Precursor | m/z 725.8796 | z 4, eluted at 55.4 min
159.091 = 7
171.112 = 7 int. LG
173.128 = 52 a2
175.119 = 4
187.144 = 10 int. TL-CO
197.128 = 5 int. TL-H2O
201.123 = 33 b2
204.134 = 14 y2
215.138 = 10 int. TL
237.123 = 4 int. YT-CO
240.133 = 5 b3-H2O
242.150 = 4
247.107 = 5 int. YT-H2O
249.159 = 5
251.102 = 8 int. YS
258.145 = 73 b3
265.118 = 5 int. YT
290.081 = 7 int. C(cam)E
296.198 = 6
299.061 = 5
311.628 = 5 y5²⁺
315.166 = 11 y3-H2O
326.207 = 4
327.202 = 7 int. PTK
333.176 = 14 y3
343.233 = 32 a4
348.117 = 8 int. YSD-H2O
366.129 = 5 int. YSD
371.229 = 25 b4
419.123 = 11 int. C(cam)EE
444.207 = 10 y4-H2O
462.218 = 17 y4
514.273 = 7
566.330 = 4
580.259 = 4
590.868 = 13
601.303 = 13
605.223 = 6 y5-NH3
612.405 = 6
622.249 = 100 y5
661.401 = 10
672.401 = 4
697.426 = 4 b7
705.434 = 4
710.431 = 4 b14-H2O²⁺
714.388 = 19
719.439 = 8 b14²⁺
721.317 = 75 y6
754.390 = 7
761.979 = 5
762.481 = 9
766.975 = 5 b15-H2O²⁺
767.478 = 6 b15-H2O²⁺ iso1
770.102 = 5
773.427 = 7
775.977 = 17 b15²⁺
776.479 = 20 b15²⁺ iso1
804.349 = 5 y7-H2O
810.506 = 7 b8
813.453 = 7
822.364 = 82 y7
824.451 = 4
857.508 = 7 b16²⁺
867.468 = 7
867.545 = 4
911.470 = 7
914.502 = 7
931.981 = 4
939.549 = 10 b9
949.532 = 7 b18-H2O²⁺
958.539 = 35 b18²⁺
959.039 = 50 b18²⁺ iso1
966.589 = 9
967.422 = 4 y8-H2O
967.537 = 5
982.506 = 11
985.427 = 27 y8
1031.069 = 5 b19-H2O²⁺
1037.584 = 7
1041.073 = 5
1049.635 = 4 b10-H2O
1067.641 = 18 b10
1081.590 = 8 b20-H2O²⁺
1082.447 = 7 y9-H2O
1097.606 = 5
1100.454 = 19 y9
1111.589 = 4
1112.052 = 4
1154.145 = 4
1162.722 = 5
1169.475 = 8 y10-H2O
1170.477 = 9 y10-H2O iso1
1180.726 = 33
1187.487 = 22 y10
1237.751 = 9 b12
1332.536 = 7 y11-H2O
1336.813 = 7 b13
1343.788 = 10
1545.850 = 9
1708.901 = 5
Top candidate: SLGLPTKLEKGIVTLYSDYTVC(cam)EEGK (0.70) or SLGLPTKLEKIGVTLYSDYTVC(cam)EEGK (0.25)
These differ by one swap of neighbours.
Measured neutral mass: 2899.489 Da

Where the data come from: The sample material stems from Drosophila melanogaster. Recorded for this sample: material: ovary; extract: streptavidin-enriched biotinylated peptides. For digestion, trypsin was used. Instrument: Orbitrap Eclipse, HCD.